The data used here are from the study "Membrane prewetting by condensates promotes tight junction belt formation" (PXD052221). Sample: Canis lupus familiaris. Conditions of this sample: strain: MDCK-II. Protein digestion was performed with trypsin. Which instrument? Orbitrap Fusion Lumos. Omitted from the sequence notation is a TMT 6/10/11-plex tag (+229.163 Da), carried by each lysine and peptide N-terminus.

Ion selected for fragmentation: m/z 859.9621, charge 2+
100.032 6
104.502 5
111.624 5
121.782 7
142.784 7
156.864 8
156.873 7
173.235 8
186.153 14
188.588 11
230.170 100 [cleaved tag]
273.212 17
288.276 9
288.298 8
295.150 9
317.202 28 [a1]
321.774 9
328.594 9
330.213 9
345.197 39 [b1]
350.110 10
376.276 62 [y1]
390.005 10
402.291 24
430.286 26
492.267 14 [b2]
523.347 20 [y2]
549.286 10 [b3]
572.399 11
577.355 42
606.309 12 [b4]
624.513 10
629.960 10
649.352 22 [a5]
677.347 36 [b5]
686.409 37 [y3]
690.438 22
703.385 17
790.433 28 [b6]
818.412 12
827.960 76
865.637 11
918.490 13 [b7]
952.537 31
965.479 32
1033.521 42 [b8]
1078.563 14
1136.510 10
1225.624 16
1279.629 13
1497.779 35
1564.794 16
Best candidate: DFGGAIQDYFK
Reliability: 0.99
Mods: only the fixed ones
Mass error: +0.9 ppm
Matched intensity: 44%
Bonds covered: 10 of 10
Stretches of unproven order: none